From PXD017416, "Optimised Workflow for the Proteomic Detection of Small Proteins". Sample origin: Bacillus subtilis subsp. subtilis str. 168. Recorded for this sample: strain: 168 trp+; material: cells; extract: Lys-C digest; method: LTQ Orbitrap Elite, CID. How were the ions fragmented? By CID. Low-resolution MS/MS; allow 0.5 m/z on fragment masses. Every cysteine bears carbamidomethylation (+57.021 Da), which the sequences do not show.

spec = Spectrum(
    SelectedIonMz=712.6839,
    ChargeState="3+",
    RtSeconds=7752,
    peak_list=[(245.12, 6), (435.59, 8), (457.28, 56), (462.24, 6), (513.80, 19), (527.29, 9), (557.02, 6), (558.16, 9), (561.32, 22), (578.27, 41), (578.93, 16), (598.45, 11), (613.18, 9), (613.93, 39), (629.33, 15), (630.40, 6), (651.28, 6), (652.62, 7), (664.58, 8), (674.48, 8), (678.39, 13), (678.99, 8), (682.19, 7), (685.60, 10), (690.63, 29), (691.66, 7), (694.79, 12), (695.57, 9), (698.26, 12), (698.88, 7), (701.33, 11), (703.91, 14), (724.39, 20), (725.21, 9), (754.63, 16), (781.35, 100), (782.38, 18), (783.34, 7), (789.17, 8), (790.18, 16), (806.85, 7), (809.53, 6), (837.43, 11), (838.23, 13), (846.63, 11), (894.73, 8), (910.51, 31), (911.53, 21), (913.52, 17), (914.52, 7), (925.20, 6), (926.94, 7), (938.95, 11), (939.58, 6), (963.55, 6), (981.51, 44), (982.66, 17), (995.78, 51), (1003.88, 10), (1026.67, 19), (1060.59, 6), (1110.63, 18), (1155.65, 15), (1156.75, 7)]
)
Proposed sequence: [Carbamyl]-SGGAELAQRLEAEGYDWIK (85%)
Elemental formula: C93H142N26O32 | Theoretical neutral mass: 2135.0283 Da | Error: +0.7 ppm | Explained intensity: 73% | Bond coverage: 15 of 18 | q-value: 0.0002 | Protein: Vegetative protein 296 (sufC, P80866) | Residues whose order the peaks leave open: A4-E5, D16-W17
Fragment ions:
y6: 781.35
b9++: 457.28
b18++: 995.78
y8: 981.51
b11++: 578.27
b12++: 613.93
y7: 910.51
y11++: 690.63
y4: 561.32
y7 iso1: 911.53
y5: 724.39
b10: 1026.67
b10++: 513.80
y6 iso1: 782.38
y9: 1110.63
b9: 913.52
y8 iso1: 982.66
y12++: 754.63
y13++: 790.18
b7: 629.33
b11: 1155.65
b13++: 678.39
y14++: 846.63
b17++: 938.95
y18++: 1003.88
y13+++: 527.29
b6: 558.16
y5 iso1: 725.21
b11 iso1: 1156.75
b9 iso1: 914.52
b7 iso1: 630.40
y8-H2O: 963.55
b3: 245.12